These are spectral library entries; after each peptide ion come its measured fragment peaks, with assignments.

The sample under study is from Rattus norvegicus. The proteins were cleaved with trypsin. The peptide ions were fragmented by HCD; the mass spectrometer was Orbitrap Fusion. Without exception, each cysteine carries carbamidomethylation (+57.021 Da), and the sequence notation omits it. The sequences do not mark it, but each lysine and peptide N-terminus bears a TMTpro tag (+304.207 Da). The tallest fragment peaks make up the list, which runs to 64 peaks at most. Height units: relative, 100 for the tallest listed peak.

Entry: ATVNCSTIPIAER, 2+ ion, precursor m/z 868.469
158.092	3	y1-NH3
173.501	10	?
175.119	18	y1
183.149	5	?
230.170	19	?
232.177	5	?
233.180	9	?
282.181	3	int PIA
305.215	14	cleaved tag
348.257	9	a1
358.172	4	y3-NH3
375.199	4	y3
376.252	15	b1
388.288	3	?
392.247	15	?
450.317	3	?
451.320	34	?
477.299	11	b2
479.278	9	?
523.287	4	?
564.404	12	?
568.309	7	y5-NH3
576.368	6	b3
585.336	16	y5
610.319	4	?
654.413	3	?
661.457	20	?
663.472	3	?
678.415	4	?
686.919	25	?
687.419	100	?
690.411	5	b4
698.420	3	y6
705.374	8	?
711.367	8	?
782.441	3	y7-NH3
790.500	3	?
792.425	3	?
799.469	3	y7
810.435	11	?
818.458	6	?
851.552	4	?
859.961	3	parent-NH3++
886.500	4	y8
923.519	10	?
946.517	5	?
1020.510	4	b7-H2O
1038.520	6	b7
1075.559	8	?
1144.667	3	?
1151.604	4	b8
1160.573	7	y10
1212.695	8	?
1213.695	11	?
1215.705	7	?
1216.705	10	?
1217.708	11	?
1218.713	14	?
1259.641	5	y11
1360.688	7	y12
1574.797	14	?
1575.795	24	?
1578.806	15	?
1581.815	10	?
Posterior probability: 99%